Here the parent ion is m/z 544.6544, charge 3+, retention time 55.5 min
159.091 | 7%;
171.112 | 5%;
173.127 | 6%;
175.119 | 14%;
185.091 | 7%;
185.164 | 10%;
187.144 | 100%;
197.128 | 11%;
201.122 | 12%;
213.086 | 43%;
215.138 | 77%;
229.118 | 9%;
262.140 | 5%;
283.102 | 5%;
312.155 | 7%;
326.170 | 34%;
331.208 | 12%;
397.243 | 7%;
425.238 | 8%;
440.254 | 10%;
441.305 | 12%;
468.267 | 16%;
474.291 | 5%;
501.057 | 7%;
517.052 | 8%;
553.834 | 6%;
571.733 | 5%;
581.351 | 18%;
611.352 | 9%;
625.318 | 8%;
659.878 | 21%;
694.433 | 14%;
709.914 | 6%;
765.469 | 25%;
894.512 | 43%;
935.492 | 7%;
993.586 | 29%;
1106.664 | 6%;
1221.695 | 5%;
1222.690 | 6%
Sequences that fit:
1. TIVPEVVEAIIHGVR [0.99]
Modifications: none | Chemical formula: C74H126N20O21 | Share of listed intensity explained: 75% | Bonds covered: 11 of 14 | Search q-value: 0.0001
Marked peaks:
175.119  y1
187.144  a2
197.128  b2-H2O
201.122  internal EV-CO
215.138  b2
229.118  internal EV
326.170  internal VPE
331.208  y3
425.238  internal VPEV
440.254  y12+++
468.267  y4
581.351  y5
611.352  y11++
625.318  internal PEVVEA
659.878  y12++
694.433  y6
765.469  y7
894.512  y8
993.586  y9
1221.695  y11
1222.690  y11 iso1

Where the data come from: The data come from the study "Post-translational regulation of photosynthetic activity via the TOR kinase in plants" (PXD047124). Organism of origin: Nicotiana benthamiana. Conditions of this sample: material: leaf; treatment: biotin labelling; time: 2 h; extract: streptavidin enrichment of biotinylated proteins. The protease here was trypsin. The fragmentation method was HCD, and the measurements were made on Q Exactive.